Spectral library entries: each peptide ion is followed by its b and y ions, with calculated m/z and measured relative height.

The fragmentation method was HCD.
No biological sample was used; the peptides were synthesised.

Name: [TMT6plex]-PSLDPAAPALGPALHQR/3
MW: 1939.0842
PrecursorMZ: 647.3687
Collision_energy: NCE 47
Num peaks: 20
175.12 140 y1
220.62 10 y3^2
303.18 60 y2
312.68 10 y5^2
361.21 30 y6^2
389.72 10 y7^2
414.26 180 b2
440.24 80 y3
527.34 120 b3
553.32 70 y4
624.36 70 y5
642.37 999 b4
721.41 100 y6
739.42 60 b5
778.43 170 y7
810.46 130 b6
881.49 90 b7
891.52 60 y8
962.55 40 y9
1059.61 30 y10

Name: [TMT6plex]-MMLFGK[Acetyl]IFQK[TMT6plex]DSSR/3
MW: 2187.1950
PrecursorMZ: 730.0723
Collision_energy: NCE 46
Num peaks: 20
175.12 490 y1
262.15 100 y2
349.18 999 y3
361.21 959 b1
492.25 929 b2
548.80 20 y7^2
605.34 549 b3
718.91 40 y10^2
752.40 210 b4
792.44 60 y11^2
809.43 200 b5
821.47 40 y5
949.53 50 y6
979.53 170 b6
1092.61 30 b7
1096.59 90 y7
1209.68 50 y8
1379.78 20 y9
1436.81 50 y10
1583.87 40 y11

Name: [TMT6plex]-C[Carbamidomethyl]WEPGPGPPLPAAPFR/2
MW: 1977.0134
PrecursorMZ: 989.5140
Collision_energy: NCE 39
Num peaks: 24
175.12 190 y1
390.20 999 b1
419.24 230 y3
483.28 90 y9^2
490.28 80 y4
561.31 30 y5
576.28 440 b2
637.36 40 y13^2
658.37 350 y6
705.32 849 b3
771.45 30 y7
802.38 70 b4
859.40 150 b5
868.50 110 y8
965.56 200 y9
1013.47 150 b7
1022.58 70 y10
1110.52 30 b8
1119.63 140 y11
1176.65 120 y12
1273.71 759 y13
1320.66 30 b10
1402.75 70 y14
1588.83 40 y15